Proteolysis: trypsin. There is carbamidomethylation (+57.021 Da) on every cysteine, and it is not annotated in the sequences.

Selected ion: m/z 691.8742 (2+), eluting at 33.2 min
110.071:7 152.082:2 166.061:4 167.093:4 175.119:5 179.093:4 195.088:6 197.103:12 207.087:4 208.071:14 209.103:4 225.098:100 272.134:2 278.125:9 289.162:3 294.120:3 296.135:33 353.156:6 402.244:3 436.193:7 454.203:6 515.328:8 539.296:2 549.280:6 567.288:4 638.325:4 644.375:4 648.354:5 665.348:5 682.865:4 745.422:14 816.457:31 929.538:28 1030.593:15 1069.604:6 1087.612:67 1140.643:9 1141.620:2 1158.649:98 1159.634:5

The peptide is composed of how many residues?
Residues: 13.

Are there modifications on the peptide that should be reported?
None.

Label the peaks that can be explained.
y1 = 175.119, y2 = 289.162, y3 = 402.244, y4 = 515.328, y5 = 644.375, y6 = 745.422, y7 = 816.457, y8 = 929.538, y9 = 1030.593, y10 = 1087.612, y11 = 1158.649, y12(2+) = 648.354, b2 = 225.098, b3 = 296.135, b4 = 353.156, b5 = 454.203, b6 = 567.288, b7 = 638.325, y2-17 = 272.134, y10-18 = 1069.604, y11-18 = 1140.643, y11-17 = 1141.620, b2-18 = 207.087, b3-18 = 278.125, b5-18 = 436.193, b6-18 = 549.280, a2 = 197.103, a6 = 539.296, parent-18(2+) = 682.865, int. HA = 209.103, imm(H) = 110.071

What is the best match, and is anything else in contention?
SHAGTLATELINR
Match confidence: secure, 99%

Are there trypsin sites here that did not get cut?
The peptide contains none.

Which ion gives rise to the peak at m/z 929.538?
m/z 929.538 = y8; the last 8 residues (LATELINR), charge 1+.

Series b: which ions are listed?
b2, b3, b4, b5, b6 and b7.

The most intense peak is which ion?
The peak at m/z 225.098 belongs to b2, i.e. the first 2 residues (SH), charge 1+.